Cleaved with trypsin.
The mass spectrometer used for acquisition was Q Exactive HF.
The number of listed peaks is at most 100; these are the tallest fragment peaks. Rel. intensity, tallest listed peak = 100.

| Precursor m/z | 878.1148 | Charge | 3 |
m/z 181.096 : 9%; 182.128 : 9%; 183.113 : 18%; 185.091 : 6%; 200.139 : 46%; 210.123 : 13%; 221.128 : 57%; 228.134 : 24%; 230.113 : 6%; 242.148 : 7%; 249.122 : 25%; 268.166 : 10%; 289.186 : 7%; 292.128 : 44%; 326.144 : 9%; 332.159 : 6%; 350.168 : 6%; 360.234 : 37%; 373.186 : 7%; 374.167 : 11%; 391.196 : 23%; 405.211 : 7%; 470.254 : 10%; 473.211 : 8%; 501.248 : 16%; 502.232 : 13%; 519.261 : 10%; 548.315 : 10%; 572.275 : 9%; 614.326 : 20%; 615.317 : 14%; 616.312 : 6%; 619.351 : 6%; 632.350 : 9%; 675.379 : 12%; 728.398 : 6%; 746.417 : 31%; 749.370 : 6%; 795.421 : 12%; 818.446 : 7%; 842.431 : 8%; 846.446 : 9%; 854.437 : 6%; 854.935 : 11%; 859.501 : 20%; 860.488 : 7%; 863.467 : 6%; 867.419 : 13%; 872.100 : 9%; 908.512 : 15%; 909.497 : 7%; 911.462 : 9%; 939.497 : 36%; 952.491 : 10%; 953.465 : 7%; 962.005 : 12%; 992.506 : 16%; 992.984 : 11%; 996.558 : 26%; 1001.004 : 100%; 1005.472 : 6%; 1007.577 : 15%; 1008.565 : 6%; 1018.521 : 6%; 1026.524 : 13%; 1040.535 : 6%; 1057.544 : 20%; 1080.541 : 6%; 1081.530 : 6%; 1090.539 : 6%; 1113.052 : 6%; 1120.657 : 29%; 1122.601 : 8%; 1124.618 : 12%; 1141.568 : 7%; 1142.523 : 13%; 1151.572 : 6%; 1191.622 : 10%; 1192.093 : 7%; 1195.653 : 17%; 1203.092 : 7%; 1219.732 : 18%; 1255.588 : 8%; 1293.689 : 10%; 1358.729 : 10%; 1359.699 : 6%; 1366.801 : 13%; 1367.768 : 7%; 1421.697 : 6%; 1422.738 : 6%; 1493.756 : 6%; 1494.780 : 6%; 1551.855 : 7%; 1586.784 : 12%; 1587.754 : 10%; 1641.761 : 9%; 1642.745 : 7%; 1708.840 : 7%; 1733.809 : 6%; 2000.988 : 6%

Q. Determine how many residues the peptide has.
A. Length: 22 residues.

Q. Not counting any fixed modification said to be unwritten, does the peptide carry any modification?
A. Yes. Present: N-ethylmaleimide on C10.

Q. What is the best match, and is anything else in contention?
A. QVYQLPGLFC(nem)YAQHIASIDGKR [high]

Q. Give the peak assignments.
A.
- a2, 200.139
- b2-H2O, 210.123
- b2, 228.134
- int. QL, 242.148
- int. LPG, 268.166
- int. YQ, 292.128
- y3, 360.234
- b3-H2O, 373.186
- b3-NH3, 374.167
- b3, 391.196
- int. YQL, 405.211
- b4-H2O, 501.248
- b4-NH3, 502.232
- b4, 519.261
- b5-H2O, 614.326
- b5-NH3, 615.317
- b5, 632.350
- y6, 675.379
- y7-H2O, 728.398
- y7, 746.417
- y8, 859.501
- y14++, 867.419
- precursor-H2O+++, 872.100
- y16++, 952.491
- y17-NH3++, 992.506
- y9, 996.558
- y17++, 1001.004
- y18++, 1057.544
- y19-NH3++, 1113.052
- y10, 1124.618
- y11, 1195.653
- y20++, 1203.092
- y12, 1358.729
- y13, 1586.784
- y14, 1733.809
- y17, 2000.988
Likely interfering peptide: GM(ox)GGAFVLVLYDEIKK/2 at m/z 878.47, with b8 749.370, y6 795.421, y7 908.512, y8 1007.577, y9 1120.657, y10 1219.732, y11 1366.801